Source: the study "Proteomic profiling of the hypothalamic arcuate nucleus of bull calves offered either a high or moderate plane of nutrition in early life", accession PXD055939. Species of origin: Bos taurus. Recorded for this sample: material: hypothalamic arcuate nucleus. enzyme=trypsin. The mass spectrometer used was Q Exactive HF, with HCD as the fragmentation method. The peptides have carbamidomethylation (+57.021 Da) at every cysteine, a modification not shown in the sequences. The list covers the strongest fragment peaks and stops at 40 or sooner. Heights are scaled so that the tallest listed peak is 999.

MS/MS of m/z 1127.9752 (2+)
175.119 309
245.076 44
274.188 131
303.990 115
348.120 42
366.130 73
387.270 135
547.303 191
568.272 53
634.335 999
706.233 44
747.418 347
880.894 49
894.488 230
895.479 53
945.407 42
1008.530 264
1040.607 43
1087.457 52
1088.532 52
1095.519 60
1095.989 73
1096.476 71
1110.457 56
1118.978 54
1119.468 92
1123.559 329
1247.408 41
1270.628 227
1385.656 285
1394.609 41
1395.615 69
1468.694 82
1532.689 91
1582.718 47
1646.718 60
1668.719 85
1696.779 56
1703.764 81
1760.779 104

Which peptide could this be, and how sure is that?
YSDEGGNM(+15.99)DFDNFISCLVR, probability 0.99

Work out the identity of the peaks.
mz,ion
175.119,y1
245.076,internal DE
274.188,y2
348.120,b3-H2O
366.130,b3
387.270,y3
547.303,y4
634.335,y5
706.233,b7-NH3
747.418,y6
880.894,y15(2+)
894.488,y7
945.407,y16(2+)
1008.530,y8
1118.978,prec-H2O(2+)
1119.468,prec-NH3(2+)
1123.559,y9
1247.408,b11
1270.628,y10
1385.656,y11
1468.694,y12-CH4SO
1532.689,y12
1646.718,y13
1696.779,y15-CH4SO
1703.764,y14
1760.779,y15

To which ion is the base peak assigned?
m/z 634.335 is due to y5, that is, the last 5 residues (SCLVR), charge 1+.

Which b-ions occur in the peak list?
b3 and b11.

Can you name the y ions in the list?
y1, y2, y3, y4, y5, y6, y7, y8, y9, y10, y11, y12, y13, y14, y15 and y16.